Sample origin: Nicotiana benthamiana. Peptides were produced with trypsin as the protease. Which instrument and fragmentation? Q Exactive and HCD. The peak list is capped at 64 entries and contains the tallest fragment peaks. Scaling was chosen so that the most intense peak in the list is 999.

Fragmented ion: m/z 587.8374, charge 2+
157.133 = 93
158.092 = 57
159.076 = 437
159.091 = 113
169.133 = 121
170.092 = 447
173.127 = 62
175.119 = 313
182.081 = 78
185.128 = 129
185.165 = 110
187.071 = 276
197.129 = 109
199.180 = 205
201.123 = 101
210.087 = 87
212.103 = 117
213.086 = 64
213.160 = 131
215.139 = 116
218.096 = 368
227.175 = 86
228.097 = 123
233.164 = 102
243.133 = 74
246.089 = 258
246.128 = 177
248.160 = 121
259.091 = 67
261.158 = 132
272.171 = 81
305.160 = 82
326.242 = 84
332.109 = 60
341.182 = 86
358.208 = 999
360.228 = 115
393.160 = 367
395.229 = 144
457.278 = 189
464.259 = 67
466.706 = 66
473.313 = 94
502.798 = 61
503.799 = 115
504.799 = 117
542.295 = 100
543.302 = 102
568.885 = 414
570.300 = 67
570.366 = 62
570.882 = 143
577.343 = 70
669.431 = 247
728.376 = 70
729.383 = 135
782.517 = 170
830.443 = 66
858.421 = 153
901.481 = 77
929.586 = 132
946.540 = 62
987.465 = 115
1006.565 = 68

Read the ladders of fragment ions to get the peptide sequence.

The neutral mass of the precursor (m/z 587.8374, 2+) is 1173.660 Da.

y series | from C-terminus | start H2O + H+ (19.018):
y2 261.158: +242.140 = possibly E + L/I, or K + N
y3 358.208: +97.050 = P
y4 457.278: +99.070 = V
y5 570.366: +113.088 = L/I
y6 669.431: +99.065 = V
y7 782.517: +113.086 = L/I
y8 929.586: +147.069 = F
Last y -> MH+ (whole peptide): 245.08 = possibly M + N

Stepping through the b ions from the N-terminus, beginning from a proton (1.007):
b2 246.089: +245.082 = possibly M + N
b3 393.160: +147.071 = F

Putting the steps together: [245.082]FLVLVP[242.140]. This is not a full sequence. Leu and Ile weigh the same, so both are written L.

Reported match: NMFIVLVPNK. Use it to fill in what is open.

245.082 = NM (calculated 245.083)
242.140 = NK (calculated 242.138)
Calculated mass 1173.658 Da; observed 1173.660 Da.

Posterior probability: 99%
Matched peaks: {"y2": 261.158, "y3": 358.208, "y4": 457.278, "y5": 570.366, "y6": 669.431, "y7": 782.517, "y8": 929.586, "b2": 246.089, "b3": 393.160, "y3-17": 341.182, "a2": 218.096, "int(IVL)": 326.242, "int(FIV)": 360.228, "int(FIVL)": 473.313}